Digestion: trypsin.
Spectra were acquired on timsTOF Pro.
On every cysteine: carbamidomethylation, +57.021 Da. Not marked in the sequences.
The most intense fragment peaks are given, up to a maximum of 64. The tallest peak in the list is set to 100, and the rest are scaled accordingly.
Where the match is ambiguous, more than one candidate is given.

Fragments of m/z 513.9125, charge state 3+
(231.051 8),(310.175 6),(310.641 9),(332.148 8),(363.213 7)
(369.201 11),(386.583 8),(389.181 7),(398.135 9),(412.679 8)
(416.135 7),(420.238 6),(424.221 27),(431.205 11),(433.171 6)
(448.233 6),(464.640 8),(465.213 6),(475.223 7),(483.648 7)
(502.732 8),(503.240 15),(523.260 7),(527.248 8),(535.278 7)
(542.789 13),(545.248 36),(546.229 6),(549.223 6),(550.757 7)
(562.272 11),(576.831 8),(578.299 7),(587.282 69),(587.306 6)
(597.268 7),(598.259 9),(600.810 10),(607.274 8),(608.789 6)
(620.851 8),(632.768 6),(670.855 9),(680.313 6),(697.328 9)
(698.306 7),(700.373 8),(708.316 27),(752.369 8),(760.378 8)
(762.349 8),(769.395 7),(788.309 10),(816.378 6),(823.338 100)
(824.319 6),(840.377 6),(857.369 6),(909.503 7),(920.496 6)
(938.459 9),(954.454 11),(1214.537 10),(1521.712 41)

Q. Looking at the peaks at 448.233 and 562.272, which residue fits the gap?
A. The step is 114.039; asparagine (N) has residue mass 114.043 and matches it.

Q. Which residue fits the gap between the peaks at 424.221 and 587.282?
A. Gap of 163.061 observed, consistent with residue mass 163.063 for tyrosine (Y).

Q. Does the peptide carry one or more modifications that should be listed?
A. No reportable modification.

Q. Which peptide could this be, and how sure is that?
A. QYRNYDLYGGYK (0.99)

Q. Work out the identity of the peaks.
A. 310.18 is y2, 420.24 is a3, 424.22 is y4, 431.21 is b3-NH3, 448.23 is b3, 545.25 is b4-NH3, 562.27 is b4, 587.28 is y5, 607.27 is b10-NH3^2, 697.33 is y11-H2O^2, 700.37 is y6, 708.32 is b5-NH3, 823.34 is b6-NH3, 840.38 is b6